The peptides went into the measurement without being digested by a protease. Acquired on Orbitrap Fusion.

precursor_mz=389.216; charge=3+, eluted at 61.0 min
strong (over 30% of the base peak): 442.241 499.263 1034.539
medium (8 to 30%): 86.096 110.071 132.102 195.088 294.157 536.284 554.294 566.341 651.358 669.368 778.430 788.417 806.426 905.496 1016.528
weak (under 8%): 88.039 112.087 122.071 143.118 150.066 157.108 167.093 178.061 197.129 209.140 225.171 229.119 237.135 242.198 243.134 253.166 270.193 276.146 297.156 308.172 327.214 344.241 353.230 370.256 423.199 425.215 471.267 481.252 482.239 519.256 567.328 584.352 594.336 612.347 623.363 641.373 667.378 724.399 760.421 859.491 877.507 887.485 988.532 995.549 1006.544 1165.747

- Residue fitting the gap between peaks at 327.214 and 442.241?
  The spacing comes out at 115.027. That corresponds to aspartate (D), residue mass 115.027.

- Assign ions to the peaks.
  132.10 y1 | 554.29 y5 | 667.38 y6 | 724.40 y7 | 270.19 b2 | 327.21 b3 | 442.24 b4 | 499.26 b5 | 612.35 b6 | 669.37 b7 | 806.43 b8 | 905.50 b9 | 1034.54 b10 | 243.13 y2-H2O | 536.28 y5-H2O | 253.17 b2-NH3 | 425.22 b4-NH3 | 481.25 b5-H2O | 482.24 b5-NH3 | 594.34 b6-H2O | 651.36 b7-H2O | 788.42 b8-H2O | 887.49 b9-H2O | 1016.53 b10-H2O | 242.20 a2 | 471.27 a5 | 584.35 a6 | 641.37 a7 | 778.43 a8 | 877.51 a9 | 1006.54 a10 | 167.09 internal GH-CO | 195.09 internal GH | 209.14 internal HV-CO | 229.12 internal VE | 237.14 internal HV | 294.16 internal GHV | 308.17 internal LGH | 423.20 internal GHVE | 86.10 immonium L/I | 88.04 immonium D | 110.07 immonium H | 112.09 immonium R-NH3

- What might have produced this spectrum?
    RLGDGLGHVEL | almost certain, 99%

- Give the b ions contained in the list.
  b2, b3, b4, b5, b6, b7, b8, b9 and b10.

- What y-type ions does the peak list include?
  y1, y5, y6 and y7.